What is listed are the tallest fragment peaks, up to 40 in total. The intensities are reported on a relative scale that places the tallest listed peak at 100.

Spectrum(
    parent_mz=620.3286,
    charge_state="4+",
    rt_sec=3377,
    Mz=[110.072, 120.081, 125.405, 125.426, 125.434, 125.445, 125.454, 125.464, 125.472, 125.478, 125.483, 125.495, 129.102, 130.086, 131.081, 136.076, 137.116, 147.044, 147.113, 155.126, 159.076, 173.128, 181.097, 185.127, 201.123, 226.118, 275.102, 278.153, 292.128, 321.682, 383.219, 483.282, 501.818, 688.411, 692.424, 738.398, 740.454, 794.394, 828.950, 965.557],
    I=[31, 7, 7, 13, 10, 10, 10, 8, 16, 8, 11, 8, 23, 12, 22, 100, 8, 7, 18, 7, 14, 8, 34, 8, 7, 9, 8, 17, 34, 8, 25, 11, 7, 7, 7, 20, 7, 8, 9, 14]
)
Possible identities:
1. YQLSIHKNPNTSEPQHLLVMK via the M+1 peak (confidence 0.45)
2. YQLSIHKN[Deamidated]PNTSEPQHLLVMK (confidence 0.25)
3. YQLSIHKNPN[Deamidated]TSEPQHLLVMK (confidence 0.15)
Organism: Homo sapiens
Peak annotations, taking the likeliest candidate:
mz,ion
110.072,immonium H
129.102,y1-H2O
130.086,y1-NH3
136.076,immonium Y
147.113,y1
173.128,LS-CO internal
201.123,LS internal
226.118,PQ internal
275.102,b2-NH3
278.153,y2
292.128,b2
483.282,y8++
688.411,PQHLLV internal
740.454,y6
965.557,y8

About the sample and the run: Sample from Homo sapiens. Conditions of this sample: material: Burkitt lymphoma cells; extract: whole proteome; method: Q Exactive LC-MS/MS. Protein digestion was performed with trypsin. Fragmentation method: HCD.